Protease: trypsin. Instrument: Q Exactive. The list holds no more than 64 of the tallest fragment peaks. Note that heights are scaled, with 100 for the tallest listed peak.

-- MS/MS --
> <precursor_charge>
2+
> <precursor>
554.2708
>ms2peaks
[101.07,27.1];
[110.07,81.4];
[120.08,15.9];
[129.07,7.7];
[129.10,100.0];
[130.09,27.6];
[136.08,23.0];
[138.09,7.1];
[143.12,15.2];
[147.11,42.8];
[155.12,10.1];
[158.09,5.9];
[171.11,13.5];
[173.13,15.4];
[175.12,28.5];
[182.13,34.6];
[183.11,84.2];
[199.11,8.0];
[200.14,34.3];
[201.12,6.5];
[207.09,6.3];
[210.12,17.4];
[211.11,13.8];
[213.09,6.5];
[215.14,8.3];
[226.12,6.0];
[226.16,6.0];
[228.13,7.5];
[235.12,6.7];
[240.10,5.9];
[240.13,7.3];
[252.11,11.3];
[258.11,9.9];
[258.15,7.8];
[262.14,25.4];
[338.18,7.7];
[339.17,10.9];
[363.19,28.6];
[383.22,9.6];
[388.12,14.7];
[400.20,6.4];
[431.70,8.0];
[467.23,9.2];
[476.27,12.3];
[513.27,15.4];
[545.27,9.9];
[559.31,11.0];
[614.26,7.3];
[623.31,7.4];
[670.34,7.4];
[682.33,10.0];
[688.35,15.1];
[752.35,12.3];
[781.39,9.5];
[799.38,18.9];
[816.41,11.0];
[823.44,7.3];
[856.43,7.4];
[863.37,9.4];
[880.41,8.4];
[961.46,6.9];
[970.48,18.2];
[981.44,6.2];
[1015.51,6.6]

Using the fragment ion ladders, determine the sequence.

Precursor at m/z 554.2708 and 2+, hence neutral mass 1106.527 Da.

From the C-terminus, the y series, with water plus one proton (19.018) as its origin:
y1 147.11: +128.09 = K
y2 262.14: +115.03 = D
y3 363.19: +101.05 = T
y4 476.27: +113.08 = L/I
y5 623.31: +147.04 = M(+15.99)
y6 752.35: +129.04 = E
y7 880.41: +128.06 = Q
Remaining mass between the last y ion and MH+: 227.12 = perhaps A + R, or L/I + N, or Q + V (order unknown)

Sequence with mass gaps: [227.12]QEM(ox)LTDK. L = Leu or Ile.

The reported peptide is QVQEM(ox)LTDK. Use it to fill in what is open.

227.12 = QV (calculated 227.127)
Whole peptide: calculated 1106.528 Da, measured 1106.527.

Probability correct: 0.99
Fragment matches: a1+ (101.07), y1-H2O+ (129.10), y1-NH3+ (130.09), y1+ (147.11), a2+ (200.14), b2-H2O+ (210.12), b2-NH3+ (211.11), b2+ (228.13), y2+ (262.14), b3-H2O+ (338.18), b3-NH3+ (339.17), y3+ (363.19), y7-H2O++ (431.70), b4-H2O+ (467.23), y4+ (476.27), precursor-H2O++ (545.27), y5-CH4SO+ (559.31), b5-H2O+ (614.26), y5+ (623.31), y6-CH4SO+ (688.35), y6+ (752.35), y7-CH4SO+ (816.41), y7-NH3+ (863.37), y7+ (880.41), y8-H2O+ (961.46)